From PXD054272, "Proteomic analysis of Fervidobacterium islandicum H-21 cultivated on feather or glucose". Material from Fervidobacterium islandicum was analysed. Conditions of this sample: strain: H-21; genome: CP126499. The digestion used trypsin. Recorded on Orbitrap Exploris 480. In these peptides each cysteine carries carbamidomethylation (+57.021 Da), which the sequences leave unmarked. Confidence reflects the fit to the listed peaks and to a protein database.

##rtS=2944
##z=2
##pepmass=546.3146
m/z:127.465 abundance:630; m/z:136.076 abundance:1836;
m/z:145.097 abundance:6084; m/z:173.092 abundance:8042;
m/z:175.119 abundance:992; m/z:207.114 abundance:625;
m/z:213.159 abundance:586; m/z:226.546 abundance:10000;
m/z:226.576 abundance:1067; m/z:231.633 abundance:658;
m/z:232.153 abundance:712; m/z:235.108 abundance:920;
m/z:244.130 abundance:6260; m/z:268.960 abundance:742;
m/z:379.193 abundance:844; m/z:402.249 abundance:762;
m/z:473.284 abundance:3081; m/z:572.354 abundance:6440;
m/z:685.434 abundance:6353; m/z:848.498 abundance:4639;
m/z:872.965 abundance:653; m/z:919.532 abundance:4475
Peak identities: 173.092 [b2], 572.354 [y5], 685.434 [y6], 244.130 [b3], 145.097 [a2], 848.498 [y7], 919.532 [y8], 473.284 [y4], 136.076 [immonium Y], 175.119 [y1], 235.108 [internal-AY], 402.249 [y3], 207.114 [internal-AY-CO], 213.159 [internal-IV]
Match: TAAYIVAINR (confidence 0.99)
Modifications: none
Formula: C49H82N14O14
Theoretical neutral mass: 1090.6135 Da
Cleavages seen: 7 of 9
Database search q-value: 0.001
From protein: Glutamate dehydrogenase (NA23_06835, A0AAI8CLY4)
Organism: Fervidobacterium islandicum